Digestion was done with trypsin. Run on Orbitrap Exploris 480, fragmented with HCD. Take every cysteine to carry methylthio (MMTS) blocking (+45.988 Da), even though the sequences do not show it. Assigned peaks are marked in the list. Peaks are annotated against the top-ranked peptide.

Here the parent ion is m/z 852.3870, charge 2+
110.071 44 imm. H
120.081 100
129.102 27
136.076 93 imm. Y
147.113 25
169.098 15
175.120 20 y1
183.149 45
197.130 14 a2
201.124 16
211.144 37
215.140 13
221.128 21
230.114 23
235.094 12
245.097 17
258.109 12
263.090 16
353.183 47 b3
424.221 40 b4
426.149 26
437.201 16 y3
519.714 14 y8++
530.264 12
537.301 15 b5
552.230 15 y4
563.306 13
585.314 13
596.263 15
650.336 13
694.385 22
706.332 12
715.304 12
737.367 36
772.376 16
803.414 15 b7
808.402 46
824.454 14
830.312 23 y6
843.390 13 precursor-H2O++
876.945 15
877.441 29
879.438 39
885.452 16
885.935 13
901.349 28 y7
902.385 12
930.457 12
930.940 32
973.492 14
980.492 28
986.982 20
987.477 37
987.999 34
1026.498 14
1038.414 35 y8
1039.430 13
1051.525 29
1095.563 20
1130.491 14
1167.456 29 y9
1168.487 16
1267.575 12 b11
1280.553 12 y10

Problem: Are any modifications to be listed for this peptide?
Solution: Yes, it has cyclisation to pyroglutamate on the N-terminus.

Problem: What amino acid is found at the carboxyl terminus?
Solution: Arginine, written R.

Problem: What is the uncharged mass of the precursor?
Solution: The expression (m/z − 1.00728) × 2 evaluates to 1702.759 Da.

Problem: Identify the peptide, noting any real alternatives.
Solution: [Gln->pyro-Glu]-QIQALEHAYDDLCR
Confidence: very strong

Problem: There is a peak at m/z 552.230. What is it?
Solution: m/z 552.230 is due to y4, that is, the last 4 residues (DLCR), charge 1+.

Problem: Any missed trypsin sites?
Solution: No missed sites.